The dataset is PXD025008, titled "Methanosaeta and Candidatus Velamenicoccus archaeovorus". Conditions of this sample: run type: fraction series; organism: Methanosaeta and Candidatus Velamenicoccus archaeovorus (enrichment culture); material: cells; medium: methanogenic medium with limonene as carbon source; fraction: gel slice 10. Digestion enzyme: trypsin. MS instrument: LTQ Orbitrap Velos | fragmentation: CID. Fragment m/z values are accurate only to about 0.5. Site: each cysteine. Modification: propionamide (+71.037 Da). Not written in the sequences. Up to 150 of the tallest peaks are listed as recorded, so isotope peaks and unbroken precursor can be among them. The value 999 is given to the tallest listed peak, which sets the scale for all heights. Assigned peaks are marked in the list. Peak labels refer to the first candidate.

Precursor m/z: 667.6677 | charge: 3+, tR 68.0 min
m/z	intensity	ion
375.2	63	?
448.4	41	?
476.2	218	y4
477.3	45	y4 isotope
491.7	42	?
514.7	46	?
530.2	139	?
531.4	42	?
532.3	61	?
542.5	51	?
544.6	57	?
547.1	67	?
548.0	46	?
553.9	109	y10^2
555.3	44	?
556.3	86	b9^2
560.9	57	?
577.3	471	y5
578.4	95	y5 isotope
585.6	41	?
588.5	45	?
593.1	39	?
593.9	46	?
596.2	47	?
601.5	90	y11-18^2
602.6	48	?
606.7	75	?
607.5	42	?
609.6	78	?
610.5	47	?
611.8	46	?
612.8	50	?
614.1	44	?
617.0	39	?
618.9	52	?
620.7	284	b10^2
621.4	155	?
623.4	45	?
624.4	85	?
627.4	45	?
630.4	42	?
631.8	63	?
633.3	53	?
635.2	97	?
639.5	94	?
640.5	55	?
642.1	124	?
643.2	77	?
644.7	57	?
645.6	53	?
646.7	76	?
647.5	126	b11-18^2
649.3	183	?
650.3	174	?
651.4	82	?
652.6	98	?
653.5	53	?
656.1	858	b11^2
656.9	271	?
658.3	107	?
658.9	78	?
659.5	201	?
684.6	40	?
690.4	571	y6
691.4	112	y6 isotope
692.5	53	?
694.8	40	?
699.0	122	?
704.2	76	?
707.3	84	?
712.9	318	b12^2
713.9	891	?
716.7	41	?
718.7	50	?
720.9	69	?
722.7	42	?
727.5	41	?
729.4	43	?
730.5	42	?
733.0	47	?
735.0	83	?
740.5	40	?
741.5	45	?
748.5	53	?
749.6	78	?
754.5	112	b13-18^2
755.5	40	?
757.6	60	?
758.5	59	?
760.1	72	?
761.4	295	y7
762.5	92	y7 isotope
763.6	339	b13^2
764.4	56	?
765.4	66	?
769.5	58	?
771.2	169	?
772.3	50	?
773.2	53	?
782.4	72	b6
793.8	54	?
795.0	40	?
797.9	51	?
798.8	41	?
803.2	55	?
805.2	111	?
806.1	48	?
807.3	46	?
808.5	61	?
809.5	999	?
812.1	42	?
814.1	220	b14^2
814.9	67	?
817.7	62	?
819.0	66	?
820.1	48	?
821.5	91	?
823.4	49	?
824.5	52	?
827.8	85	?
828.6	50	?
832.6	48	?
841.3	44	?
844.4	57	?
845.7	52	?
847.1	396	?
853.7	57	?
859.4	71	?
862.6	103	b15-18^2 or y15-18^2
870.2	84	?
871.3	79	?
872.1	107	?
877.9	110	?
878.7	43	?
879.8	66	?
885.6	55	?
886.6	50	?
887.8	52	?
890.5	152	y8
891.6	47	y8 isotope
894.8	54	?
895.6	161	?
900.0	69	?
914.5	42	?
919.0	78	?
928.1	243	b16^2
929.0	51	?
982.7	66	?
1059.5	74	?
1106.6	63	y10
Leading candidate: MKIM[Oxidation]DFLSEEAITTDLK - 0.55; M[Oxidation]KIMDFLSEEAITTDLK - 0.45
The fragments leave the site open.